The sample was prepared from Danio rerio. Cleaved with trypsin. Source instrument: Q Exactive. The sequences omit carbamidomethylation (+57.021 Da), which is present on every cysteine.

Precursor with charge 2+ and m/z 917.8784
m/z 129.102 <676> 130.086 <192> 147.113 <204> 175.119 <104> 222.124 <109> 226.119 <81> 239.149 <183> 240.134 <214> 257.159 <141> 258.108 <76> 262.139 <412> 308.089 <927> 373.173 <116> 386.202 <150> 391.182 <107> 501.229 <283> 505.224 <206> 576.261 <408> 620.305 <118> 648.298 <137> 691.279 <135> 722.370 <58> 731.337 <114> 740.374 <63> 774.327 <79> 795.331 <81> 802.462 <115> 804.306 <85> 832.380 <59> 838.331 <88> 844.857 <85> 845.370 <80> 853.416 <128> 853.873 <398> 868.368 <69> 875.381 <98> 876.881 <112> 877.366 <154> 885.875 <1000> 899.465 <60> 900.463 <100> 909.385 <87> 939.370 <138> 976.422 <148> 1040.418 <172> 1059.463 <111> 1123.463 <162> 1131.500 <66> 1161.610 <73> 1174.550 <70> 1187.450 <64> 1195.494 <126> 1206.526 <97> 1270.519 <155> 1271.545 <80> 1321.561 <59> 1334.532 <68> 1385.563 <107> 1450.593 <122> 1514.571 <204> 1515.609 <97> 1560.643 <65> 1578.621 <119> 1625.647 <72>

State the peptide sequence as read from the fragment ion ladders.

Precursor (2+) at m/z 917.8784: neutral mass 1833.742 Da.

y-ion ladder, read starting at the C-terminus, from H2O plus a proton (19.018):
y1 147.113: +128.095 = K
y2 262.139: +115.026 = D
y3 391.182: +129.043 = E
y4 505.224: +114.042 = N
y5 576.261: +71.037 = A
y7 838.331: +262.070 = a mass that would fit D + M(+15.99), or M + M
y8 939.370: +101.039 = T
y9 1040.418: +101.048 = T
y10 1187.450: +147.032 = M(+15.99)
y11 1334.532: +147.082 = F
Between the last y ion and the whole peptide (MH+): 500.22 = a gap of unknown composition

Stepping through the b ions from the N-terminus, beginning from a proton (1.007):
b2 257.159: +256.152 = a mass that would fit K + Q
b3 386.202: +129.043 = E
b4 501.229: +115.027 = D
b5 648.298: +147.069 = F
b6 795.331: +147.033 = M(+15.99)

Putting the steps together: [256.152]EDFM[Oxidation]TT[262.070]ANEDK. This is not a full sequence.

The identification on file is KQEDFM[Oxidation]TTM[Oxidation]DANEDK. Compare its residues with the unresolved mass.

KQ weighs 256.154, for the gap of 256.152.
M[Oxidation]D weighs 262.062, for the gap of 262.070.
Its calculated mass is 1833.740 Da, and the precursor gives 1833.742.

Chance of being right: 99%
Peak labels:
885.875: precursor-CH4SO++
129.102: y1-H2O
262.139: y2
576.261: y5
501.229: b4
240.134: b2-NH3
505.224: y4
147.113: y1
130.086: y1-NH3
239.149: b2-H2O
1040.418: y9
1270.519: y11-CH4SO
386.202: b3
976.422: y9-CH4SO
257.159: b2
939.370: y8
648.298: b5
1195.494: b10-CH4SO
620.305: a5
373.173: y3-H2O
731.337: b6-CH4SO
391.182: y3
838.331: y7
795.331: b6
774.327: y7-CH4SO
1334.532: y11
1187.450: y10
832.380: b7-CH4SO